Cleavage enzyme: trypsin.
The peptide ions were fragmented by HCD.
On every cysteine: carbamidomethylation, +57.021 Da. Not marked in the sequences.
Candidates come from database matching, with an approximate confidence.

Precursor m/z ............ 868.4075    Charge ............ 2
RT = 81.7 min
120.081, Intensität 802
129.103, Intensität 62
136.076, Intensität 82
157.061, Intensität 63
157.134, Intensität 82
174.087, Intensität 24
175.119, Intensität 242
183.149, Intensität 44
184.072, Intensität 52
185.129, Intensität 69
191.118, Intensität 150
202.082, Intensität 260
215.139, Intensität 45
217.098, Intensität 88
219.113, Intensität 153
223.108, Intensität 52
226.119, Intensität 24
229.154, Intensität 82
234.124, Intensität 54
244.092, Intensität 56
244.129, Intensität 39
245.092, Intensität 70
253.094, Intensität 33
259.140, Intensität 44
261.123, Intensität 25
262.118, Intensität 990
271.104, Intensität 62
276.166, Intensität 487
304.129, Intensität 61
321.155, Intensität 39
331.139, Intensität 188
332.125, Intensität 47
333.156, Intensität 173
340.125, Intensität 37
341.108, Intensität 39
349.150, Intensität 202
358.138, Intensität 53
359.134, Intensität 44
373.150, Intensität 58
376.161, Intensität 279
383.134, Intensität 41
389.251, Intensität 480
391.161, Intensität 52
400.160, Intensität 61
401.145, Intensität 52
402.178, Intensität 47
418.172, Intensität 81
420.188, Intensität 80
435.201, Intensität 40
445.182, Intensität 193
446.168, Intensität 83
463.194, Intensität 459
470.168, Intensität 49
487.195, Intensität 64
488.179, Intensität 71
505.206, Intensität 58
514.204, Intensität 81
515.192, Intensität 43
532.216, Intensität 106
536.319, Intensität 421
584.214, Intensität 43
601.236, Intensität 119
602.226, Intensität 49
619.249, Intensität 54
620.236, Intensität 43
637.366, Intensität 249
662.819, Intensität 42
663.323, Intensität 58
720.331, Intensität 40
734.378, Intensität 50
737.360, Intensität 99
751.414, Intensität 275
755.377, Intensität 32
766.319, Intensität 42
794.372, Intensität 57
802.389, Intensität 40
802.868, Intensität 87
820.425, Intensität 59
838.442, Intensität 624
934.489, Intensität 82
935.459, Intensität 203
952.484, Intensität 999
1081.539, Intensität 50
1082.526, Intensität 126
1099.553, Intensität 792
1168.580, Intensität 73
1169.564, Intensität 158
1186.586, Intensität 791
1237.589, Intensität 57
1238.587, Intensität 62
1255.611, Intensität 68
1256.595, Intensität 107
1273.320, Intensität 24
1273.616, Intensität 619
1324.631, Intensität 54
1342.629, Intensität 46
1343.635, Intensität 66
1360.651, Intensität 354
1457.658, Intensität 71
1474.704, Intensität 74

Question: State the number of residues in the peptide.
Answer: Length: 15 residues.

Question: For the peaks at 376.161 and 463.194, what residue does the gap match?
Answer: The match is serine (S): gap 87.033, residue mass 87.032.

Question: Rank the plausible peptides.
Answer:
1) [Carbamyl]-AFNSSSFNSNTFLTR [very strong, 99%]

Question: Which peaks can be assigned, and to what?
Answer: immonium F at 120.081, int NS-CO at 174.087, y1+ at 175.119, int NS-H2O at 184.072, int NS at 202.082, int LT at 215.139, a2+ at 234.124, y2-NH3+ at 259.140, b2+ at 262.118, y2+ at 276.166, int FNS-H2O at 331.139, int FNS at 349.150, b3-NH3+ at 359.134, b3+ at 376.161, y3+ at 389.251, a4+ at 435.201, b4-H2O+ at 445.182, b4-NH3+ at 446.168, b4+ at 463.194, b5-H2O+ at 532.216, y4+ at 536.319, b6-H2O+ at 619.249, b6-NH3+ at 620.236, y5+ at 637.366, y6-NH3+ at 734.378, y6+ at 751.414, b7-H2O+ at 766.319, y14-NH3++ at 802.868, y7-H2O+ at 820.425, y7+ at 838.442, y8-NH3+ at 935.459, y8+ at 952.484, y9-H2O+ at 1081.539, y9-NH3+ at 1082.526, y9+ at 1099.553, y10-H2O+ at 1168.580, y10-NH3+ at 1169.564, y10+ at 1186.586, y11-H2O+ at 1255.611, y11-NH3+ at 1256.595, y11+ at 1273.616, y12-H2O+ at 1342.629, y12-NH3+ at 1343.635, y12+ at 1360.651, y13-NH3+ at 1457.658, y13+ at 1474.704